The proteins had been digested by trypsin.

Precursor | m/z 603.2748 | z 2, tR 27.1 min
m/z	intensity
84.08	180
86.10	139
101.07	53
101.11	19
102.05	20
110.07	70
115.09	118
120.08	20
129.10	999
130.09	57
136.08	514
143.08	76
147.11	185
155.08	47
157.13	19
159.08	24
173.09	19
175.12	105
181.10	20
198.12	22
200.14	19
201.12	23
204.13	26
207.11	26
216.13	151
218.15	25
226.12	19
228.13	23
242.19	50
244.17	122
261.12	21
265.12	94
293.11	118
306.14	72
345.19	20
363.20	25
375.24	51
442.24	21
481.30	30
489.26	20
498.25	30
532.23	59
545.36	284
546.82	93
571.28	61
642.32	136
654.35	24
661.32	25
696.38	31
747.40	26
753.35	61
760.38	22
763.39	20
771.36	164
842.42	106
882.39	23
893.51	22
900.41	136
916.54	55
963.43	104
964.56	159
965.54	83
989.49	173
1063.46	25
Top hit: AAYEEAEH[+15.9949]AAK, leaning, 75%
Fragment matches:
- 147.11: y1
- 218.15: y2
- 442.24: y4
- 571.28: y5
- 642.32: y6
- 771.36: y7
- 900.41: y8
- 1063.46: y9
- 532.23: y9^2+
- 143.08: b2
- 306.14: b3
- 129.10: y1-18
- 130.09: y1-17
- 200.14: y2-18
- 201.12: y2-17
- 753.35: y7-18
- 882.39: y8-18
- 115.09: a2
- 84.08: Imm-K-17
- 101.11: Imm-K
- 102.05: Imm-E
- 110.07: Imm-H
- 136.08: Imm-Y